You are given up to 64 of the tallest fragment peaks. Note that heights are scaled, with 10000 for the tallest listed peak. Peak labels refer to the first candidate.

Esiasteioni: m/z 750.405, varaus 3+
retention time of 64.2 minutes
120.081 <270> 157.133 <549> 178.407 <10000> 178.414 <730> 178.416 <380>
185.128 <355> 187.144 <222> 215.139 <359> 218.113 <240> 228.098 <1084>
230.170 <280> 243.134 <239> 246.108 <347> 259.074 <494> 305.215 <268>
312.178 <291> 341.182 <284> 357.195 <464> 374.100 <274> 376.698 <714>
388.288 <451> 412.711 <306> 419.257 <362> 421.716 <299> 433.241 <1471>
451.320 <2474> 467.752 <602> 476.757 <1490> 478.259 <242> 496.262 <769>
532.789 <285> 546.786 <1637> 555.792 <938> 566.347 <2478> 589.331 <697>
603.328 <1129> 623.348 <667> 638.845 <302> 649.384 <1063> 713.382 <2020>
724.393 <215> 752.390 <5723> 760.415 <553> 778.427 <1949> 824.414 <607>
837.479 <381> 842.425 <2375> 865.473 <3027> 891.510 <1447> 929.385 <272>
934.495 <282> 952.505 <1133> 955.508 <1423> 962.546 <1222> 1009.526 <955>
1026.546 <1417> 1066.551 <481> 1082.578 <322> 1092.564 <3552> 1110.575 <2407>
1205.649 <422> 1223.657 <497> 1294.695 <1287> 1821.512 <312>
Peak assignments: y(1) (451.32), y(2) (566.35), y(3) (713.38), y(3)^2 (357.20), y(4) (842.43), y(4)^2 (421.72), y(5) (955.51), y(5)^2 (478.26), y(6) (1026.55), b(1) (419.26), b(3) (623.35), b(4) (752.39), b(5) (865.47), b(6) (952.51), b(7) (1009.53), b(8) (1110.58), b(9) (1223.66), b(10) (1294.70), y(3)-CH4SO (649.38), y(4)-CH4SO (778.43), y(4)-H2O (824.41), y(4)-H2O^2 (412.71), y(5)-CH4SO (891.51), y(6)-CH4SO (962.55), b(6)-H2O (934.50), b(8)-H2O (1092.56), b(9)-H2O (1205.65), a(4) (724.39), a(5) (837.48), a(8) (1082.58), internal IA-CO (157.13), internal IA (185.13), internal TI-CO (187.14), internal TI (215.14), internal SGT-H2O (228.10), internal EI (243.13), internal SGT (246.11), Imm-F (120.08), tag ion (305.22)
Rank 1: (tmtpro)-NFGEISGTIAIEM(ox)DK(tmtpro)
Confidence: 99%
Calculated mass: 2248.1906 Da | Share of listed intensity explained: 64% | Protein: Protein FRG1 (FRG1, Q14331) | Observed mass: 2248.193 Da

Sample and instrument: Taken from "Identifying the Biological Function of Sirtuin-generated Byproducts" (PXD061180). Sample organism: Homo sapiens. Conditions of this sample: strain: HCT116; material: cell lysate; extract: soluble fraction after 48-58 °C heat gradient; multiplexed treatments: water control, O-acetyl-ADP-ribose, ADP-ribose, nicotinamide, NAD, AMP (1 mM each). Digested with trypsin. MS instrument: Orbitrap Fusion Lumos | fragmentation: HCD.